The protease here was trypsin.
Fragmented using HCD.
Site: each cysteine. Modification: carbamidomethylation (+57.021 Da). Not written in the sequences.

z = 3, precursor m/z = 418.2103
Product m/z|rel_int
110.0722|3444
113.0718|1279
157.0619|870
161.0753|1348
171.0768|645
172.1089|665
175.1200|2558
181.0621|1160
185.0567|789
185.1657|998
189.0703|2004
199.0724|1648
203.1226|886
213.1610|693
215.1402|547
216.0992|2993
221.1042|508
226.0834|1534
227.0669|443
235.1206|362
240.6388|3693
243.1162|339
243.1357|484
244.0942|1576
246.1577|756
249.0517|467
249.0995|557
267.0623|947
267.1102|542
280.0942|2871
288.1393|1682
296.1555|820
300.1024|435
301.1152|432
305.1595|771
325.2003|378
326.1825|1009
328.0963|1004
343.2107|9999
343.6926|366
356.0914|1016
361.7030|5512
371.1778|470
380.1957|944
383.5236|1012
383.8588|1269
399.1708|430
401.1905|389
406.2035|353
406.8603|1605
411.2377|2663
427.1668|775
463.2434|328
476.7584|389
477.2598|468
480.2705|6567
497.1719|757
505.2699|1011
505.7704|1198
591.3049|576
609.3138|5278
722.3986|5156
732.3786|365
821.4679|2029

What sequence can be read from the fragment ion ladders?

The precursor's neutral mass is 1251.609 Da, given m/z 418.2103 and charge 3+.

y ions in order from the C-terminus, measured from water plus a proton (19.018):
y1 175.1200: +156.1022 = R
y2 246.1577: +71.0377 = A
y3 343.2107: +97.0530 = P
y4 480.2705: +137.0598 = H
y5 609.3138: +129.0433 = E
y6 722.3986: +113.0848 = L/I
y7 821.4679: +99.0693 = V
MH+ - last y ion: 431.15 = an unread stretch

The b ions, taken from the N-terminus, build up from a proton (1.007):
b2 244.0942: +243.0869 = possibly D + Q, or E + N, or G + W
b3 301.1152: +57.0210 = G

The complement of y 821.4679 lies 131.04 from b 301.1152: M

Result: (243.0869 Da)GMVLEHPAR, incomplete where a mass is shown. I and L are not distinguished.

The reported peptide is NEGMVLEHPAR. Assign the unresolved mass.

Gap 243.0869 -> NE (243.086)
The peptide's calculated mass is 1251.603 Da.

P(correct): 99%
Peak annotations: y1 175.1200 | y2 246.1577 | y3 343.2107 | y3^2+ 172.1089 | y4 480.2705 | y4^2+ 240.6388 | y5 609.3138 | y5^2+ 305.1595 | y6 722.3986 | y6^2+ 361.7030 | y7 821.4679 | y7^2+ 411.2377 | y8^2+ 476.7584 | y9^2+ 505.2699 | y10^3+ 380.1957 | b2 244.0942 | b3 301.1152 | y3-H2O 325.2003 | y3-NH3 326.1825 | y4-NH3 463.2434 | y5-H2O 591.3049 | y5-H2O^2+ 296.1555 | b2-H2O 226.0834 | b2-NH3 227.0669 | a2 216.0992 | internal GM-CO 161.0753 | internal VL-CO 185.1657 | internal GM 189.0703 | internal VL 213.1610 | internal LE-CO 215.1402 | internal HP 235.1206 | internal LE 243.1357 | internal EH-H2O 249.0995 | internal EH 267.1102 | internal GMV 288.1393 | imm H 110.0722 | y8^2+ isotope 477.2598 | y9^2+ isotope 505.7704